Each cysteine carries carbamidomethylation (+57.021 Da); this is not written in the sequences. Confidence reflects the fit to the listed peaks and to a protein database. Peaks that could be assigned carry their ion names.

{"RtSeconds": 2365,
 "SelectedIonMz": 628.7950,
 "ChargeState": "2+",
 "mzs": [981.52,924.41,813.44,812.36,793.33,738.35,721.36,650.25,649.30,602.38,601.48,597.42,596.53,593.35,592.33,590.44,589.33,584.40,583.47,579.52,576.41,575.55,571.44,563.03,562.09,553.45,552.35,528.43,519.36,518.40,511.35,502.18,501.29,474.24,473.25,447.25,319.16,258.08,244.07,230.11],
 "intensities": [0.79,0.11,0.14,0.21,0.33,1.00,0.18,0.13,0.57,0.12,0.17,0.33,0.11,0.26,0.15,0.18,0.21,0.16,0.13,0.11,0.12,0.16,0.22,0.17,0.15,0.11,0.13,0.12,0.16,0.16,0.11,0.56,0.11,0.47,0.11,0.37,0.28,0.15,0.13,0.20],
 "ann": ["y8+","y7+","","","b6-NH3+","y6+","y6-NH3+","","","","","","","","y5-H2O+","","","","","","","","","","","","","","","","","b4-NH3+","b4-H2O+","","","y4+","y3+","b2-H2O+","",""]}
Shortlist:
#1 QFGWQYQSGR (confident, 99%)
Calculated monoisotopic mass: 1255.5734 Da | Precursor mass error: +1.6 ppm

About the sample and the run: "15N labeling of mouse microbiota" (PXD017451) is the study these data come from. Conditions of this sample: organism: Mus musculus gut microbiota; material: stool; treatment: 15N-labelled diet; mixture: labelled sample plus unlabelled day 0 reference. Proteins were proteolysed with trypsin. Run on LTQ Orbitrap Elite, fragmented with CID. Fragment m/z values are accurate only to about 0.5.